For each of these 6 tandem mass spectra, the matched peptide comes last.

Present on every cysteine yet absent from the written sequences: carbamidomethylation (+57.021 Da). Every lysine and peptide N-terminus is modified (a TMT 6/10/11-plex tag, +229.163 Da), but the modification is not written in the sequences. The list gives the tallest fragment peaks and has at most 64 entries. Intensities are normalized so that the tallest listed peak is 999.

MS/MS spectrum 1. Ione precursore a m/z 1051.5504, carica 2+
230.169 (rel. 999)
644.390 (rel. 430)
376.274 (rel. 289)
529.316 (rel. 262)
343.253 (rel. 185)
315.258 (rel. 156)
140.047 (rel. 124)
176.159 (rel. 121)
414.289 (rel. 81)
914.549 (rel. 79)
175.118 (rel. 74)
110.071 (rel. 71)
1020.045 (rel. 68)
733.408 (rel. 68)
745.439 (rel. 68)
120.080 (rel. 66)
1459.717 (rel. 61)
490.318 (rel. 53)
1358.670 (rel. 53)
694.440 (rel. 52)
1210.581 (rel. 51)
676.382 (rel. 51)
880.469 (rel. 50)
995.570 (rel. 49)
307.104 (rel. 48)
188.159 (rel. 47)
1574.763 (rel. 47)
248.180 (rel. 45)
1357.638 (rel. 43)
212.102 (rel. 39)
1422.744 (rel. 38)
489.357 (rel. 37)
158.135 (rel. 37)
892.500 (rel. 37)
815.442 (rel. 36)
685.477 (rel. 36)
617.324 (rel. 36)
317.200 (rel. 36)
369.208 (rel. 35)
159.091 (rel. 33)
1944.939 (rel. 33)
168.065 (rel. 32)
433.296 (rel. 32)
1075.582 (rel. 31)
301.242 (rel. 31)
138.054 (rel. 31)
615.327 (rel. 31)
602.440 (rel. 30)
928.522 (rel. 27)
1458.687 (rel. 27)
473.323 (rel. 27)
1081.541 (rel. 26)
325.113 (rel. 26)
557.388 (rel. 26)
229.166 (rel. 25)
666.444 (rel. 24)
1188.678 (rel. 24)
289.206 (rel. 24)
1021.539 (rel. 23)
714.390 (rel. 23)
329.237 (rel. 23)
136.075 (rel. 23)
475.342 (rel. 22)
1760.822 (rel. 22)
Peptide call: IADFGFSNEFTPGNK [99%]
Fragment matches:
m/z 230.169: cleaved tag
m/z 644.390: y4
m/z 376.274: y1
m/z 529.316: b3
m/z 343.253: b1
m/z 315.258: a1
m/z 414.289: b2
m/z 733.408: b5
m/z 745.439: y5
m/z 120.080: immonium F
m/z 490.318: y2
m/z 1210.581: b9
m/z 676.382: b4
m/z 880.469: b6
m/z 1357.638: b10
m/z 892.500: y6
m/z 1458.687: b11
m/z 1081.541: b8
m/z 1021.539: y7

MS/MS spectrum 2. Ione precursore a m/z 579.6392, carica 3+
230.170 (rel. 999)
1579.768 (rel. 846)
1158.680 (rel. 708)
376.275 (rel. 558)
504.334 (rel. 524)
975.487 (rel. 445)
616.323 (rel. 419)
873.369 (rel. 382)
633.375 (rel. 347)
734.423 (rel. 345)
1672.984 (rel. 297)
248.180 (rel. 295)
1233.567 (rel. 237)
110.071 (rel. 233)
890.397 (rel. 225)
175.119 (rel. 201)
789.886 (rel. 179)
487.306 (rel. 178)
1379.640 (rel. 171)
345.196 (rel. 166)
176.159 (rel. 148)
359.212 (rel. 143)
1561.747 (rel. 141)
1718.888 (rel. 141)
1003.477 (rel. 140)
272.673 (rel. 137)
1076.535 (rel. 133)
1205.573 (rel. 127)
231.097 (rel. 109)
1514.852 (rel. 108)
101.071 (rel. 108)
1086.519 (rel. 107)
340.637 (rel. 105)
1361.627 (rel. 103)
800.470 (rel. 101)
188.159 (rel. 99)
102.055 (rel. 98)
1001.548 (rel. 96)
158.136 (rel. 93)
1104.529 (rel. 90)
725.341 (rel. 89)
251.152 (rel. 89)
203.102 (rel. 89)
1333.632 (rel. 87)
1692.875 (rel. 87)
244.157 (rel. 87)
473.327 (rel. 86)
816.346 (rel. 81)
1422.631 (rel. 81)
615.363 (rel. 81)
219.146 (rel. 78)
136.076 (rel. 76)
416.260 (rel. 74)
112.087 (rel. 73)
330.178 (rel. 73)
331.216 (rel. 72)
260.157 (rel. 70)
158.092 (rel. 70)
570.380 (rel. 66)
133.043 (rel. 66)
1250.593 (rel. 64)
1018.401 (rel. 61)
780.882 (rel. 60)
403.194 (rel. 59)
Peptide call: DRDCGGLTEQK [99%]
Fragment matches:
m/z 230.170: cleaved tag
m/z 376.275: y1
m/z 504.334: y2
m/z 975.487: a7
m/z 616.323: b3
m/z 873.369: b6-NH3
m/z 633.375: y3
m/z 734.423: y4
m/z 1233.567: b9
m/z 890.397: b6
m/z 487.306: y2-NH3
m/z 345.196: b1
m/z 1003.477: b7
m/z 1076.535: a8
m/z 1205.573: a9
m/z 101.071: immonium Q
m/z 1086.519: b8-H2O
m/z 1361.627: b10
m/z 102.055: immonium E
m/z 1104.529: b8
m/z 251.152: b2²⁺
m/z 1333.632: a10
m/z 244.157: y2-NH3²⁺
m/z 816.346: b5-NH3
m/z 615.363: y3-H2O
m/z 112.087: immonium R-NH3
m/z 133.043: immonium C(cam)

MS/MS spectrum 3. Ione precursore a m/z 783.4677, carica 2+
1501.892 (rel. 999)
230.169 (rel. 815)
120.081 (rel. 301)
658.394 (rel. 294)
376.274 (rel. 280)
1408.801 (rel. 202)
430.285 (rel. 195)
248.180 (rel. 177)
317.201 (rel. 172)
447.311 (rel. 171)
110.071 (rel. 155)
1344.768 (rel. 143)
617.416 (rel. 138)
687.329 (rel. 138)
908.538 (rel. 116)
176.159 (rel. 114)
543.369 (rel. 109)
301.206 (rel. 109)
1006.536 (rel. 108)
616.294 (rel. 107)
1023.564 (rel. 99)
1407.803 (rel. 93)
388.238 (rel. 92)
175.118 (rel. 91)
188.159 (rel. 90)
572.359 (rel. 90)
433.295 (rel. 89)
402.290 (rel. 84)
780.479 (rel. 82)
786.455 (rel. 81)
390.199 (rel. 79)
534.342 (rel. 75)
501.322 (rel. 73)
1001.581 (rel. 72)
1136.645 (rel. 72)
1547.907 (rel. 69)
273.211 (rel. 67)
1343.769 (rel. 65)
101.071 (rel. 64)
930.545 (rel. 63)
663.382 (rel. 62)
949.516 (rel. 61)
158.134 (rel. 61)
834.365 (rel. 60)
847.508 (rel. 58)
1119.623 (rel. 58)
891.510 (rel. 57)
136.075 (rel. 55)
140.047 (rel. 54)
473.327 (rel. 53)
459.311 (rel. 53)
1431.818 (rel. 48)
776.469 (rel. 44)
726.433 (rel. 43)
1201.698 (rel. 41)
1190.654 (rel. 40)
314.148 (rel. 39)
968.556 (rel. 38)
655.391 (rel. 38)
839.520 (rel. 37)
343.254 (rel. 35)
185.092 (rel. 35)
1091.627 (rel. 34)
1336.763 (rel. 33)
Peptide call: SIIDQYGIAK [99%]
Fragment matches:
m/z 230.169: cleaved tag
m/z 658.394: b4
m/z 376.274: y1
m/z 430.285: b2
m/z 317.201: b1
m/z 447.311: y2
m/z 617.416: y4
m/z 908.538: y6
m/z 543.369: b3
m/z 1006.536: b7
m/z 1023.564: y7
m/z 402.290: a2
m/z 780.479: y5
m/z 786.455: b5
m/z 1136.645: y8
m/z 101.071: immonium Q
m/z 949.516: b6
m/z 1119.623: b8
m/z 891.510: y6-NH3
m/z 136.075: immonium Y
m/z 1190.654: b9
m/z 1091.627: a8

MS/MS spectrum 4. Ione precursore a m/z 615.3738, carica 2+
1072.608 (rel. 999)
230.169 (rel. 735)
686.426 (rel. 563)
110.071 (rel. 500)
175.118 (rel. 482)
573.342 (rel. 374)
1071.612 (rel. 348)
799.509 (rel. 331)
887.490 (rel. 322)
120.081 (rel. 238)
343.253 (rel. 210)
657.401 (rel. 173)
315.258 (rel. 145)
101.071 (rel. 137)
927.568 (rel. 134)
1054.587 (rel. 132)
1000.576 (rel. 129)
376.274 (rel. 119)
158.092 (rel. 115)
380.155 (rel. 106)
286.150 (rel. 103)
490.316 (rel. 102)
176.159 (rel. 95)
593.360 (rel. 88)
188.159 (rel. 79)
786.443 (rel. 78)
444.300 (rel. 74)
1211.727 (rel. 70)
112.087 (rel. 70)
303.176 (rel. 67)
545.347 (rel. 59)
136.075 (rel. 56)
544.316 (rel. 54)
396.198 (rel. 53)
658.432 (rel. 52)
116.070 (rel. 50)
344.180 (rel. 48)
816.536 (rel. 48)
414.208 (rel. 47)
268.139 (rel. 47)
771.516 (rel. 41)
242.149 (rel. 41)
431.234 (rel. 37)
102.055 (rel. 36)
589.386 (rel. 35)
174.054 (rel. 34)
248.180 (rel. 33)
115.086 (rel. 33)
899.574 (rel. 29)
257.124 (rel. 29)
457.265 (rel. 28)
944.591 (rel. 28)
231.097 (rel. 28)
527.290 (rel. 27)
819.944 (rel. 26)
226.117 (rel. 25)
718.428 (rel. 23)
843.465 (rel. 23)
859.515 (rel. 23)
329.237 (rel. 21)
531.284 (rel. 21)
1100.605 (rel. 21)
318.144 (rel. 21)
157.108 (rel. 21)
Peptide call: LTELLQQR [99%]
Fragment matches:
m/z 230.169: cleaved tag
m/z 686.426: b4
m/z 175.118: y1
m/z 573.342: b3
m/z 799.509: b5
m/z 887.490: y7
m/z 343.253: b1
m/z 657.401: y5
m/z 315.258: a1
m/z 101.071: immonium Q
m/z 927.568: b6
m/z 158.092: y1-NH3
m/z 286.150: y2-NH3
m/z 786.443: y6
m/z 444.300: b2
m/z 112.087: immonium R-NH3
m/z 303.176: y2
m/z 545.347: a3
m/z 544.316: y4
m/z 658.432: a4
m/z 344.180: internal TEL
m/z 414.208: y3-NH3
m/z 771.516: a5
m/z 242.149: internal LQ
m/z 431.234: y3
m/z 102.055: immonium E
m/z 899.574: a6
m/z 257.124: internal QQ
m/z 457.265: internal TELL
m/z 231.097: internal TE
m/z 527.290: y4-NH3
m/z 157.108: y1-H2O

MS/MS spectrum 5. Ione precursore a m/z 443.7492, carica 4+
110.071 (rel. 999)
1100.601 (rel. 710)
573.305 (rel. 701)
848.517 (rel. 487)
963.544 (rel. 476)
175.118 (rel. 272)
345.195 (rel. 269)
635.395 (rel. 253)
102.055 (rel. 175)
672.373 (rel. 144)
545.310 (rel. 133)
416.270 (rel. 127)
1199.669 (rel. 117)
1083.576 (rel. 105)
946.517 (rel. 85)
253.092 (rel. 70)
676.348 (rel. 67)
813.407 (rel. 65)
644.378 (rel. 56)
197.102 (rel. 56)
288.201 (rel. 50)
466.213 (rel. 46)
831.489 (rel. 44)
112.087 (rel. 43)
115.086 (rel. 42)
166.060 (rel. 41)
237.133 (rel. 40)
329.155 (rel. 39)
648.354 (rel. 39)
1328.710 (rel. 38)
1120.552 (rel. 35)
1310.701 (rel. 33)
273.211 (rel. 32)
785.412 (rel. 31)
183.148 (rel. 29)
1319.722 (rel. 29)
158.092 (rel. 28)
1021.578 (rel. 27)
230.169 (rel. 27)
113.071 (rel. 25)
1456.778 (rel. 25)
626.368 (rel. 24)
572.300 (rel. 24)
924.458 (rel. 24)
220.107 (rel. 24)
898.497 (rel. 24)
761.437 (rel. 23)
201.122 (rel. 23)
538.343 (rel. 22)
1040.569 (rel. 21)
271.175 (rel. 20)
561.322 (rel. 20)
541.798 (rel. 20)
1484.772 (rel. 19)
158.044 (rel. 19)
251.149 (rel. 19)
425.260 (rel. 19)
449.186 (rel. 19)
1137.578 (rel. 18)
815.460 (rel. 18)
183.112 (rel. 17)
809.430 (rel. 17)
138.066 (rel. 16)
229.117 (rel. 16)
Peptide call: DVEVHDGRPIHIR [99%]
Fragment matches:
m/z 110.071: immonium H
m/z 1100.601: y9
m/z 573.305: b3
m/z 848.517: y7
m/z 963.544: y8
m/z 175.118: y1
m/z 345.195: b1
m/z 635.395: y5
m/z 102.055: immonium E
m/z 672.373: b4
m/z 545.310: a3
m/z 416.270: a2
m/z 1199.669: y10
m/z 1083.576: y9-NH3
m/z 946.517: y8-NH3
m/z 253.092: internal HD
m/z 644.378: a4
m/z 288.201: y2
m/z 466.213: internal HDGR
m/z 831.489: y7-NH3
m/z 112.087: immonium R-NH3
m/z 237.133: internal VH
m/z 329.155: internal DGR
m/z 1328.710: y11
m/z 1120.552: b8-NH3
m/z 1310.701: y11-H2O
m/z 158.092: y1-NH3
m/z 230.169: cleaved tag
m/z 1456.778: a11
m/z 924.458: b6
m/z 201.122: internal VE-CO
m/z 538.343: y4
m/z 271.175: y2-NH3
m/z 541.798: y9-H2O²⁺
m/z 1484.772: b11
m/z 251.149: internal IH
m/z 425.260: y3
m/z 1137.578: b8
m/z 809.430: b5
m/z 229.117: internal VE

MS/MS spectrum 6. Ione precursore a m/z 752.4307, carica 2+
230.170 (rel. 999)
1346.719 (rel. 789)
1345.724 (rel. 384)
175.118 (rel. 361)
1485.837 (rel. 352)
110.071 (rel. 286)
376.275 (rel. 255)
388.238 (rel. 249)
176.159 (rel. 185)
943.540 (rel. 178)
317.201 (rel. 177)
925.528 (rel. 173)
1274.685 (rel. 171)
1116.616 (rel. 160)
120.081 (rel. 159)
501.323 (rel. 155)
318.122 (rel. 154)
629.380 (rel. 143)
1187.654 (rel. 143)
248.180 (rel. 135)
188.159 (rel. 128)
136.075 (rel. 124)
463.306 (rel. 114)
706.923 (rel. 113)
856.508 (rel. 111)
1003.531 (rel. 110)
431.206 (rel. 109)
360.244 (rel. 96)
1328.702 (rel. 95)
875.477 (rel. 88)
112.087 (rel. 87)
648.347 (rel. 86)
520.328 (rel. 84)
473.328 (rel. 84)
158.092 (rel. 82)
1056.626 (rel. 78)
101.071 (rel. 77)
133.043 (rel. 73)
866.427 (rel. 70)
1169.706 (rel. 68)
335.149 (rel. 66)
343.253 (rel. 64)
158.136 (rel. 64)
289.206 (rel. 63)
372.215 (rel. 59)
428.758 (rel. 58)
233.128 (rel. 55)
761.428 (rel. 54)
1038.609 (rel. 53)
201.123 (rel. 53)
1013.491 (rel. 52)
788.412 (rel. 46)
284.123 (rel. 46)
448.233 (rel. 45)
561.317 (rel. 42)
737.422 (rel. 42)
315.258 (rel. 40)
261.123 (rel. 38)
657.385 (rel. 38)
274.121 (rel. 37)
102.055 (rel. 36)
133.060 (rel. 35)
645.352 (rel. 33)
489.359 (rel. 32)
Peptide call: SALQNLSILCR [99%]
Fragment matches:
m/z 230.170: cleaved tag
m/z 175.118: y1
m/z 388.238: b2
m/z 943.540: b7
m/z 317.201: b1
m/z 925.528: b7-H2O
m/z 1116.616: y9
m/z 501.323: b3
m/z 318.122: y2-NH3
m/z 629.380: b4
m/z 1187.654: y10
m/z 856.508: b6
m/z 1003.531: y8
m/z 431.206: y3-NH3
m/z 360.244: a2
m/z 875.477: y7
m/z 112.087: immonium R-NH3
m/z 648.347: y5
m/z 473.328: a3
m/z 158.092: y1-NH3
m/z 1056.626: b8
m/z 101.071: immonium Q
m/z 133.043: immonium C(cam)
m/z 1169.706: b9
m/z 335.149: y2
m/z 289.206: a1
m/z 372.215: y6-H2O²⁺
m/z 761.428: y6
m/z 1038.609: b8-H2O
m/z 448.233: y3
m/z 561.317: y4

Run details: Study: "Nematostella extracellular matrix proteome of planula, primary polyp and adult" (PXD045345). The sample was prepared from Nematostella vectensis. The digesting enzyme was trypsin. MS instrument: Q Exactive.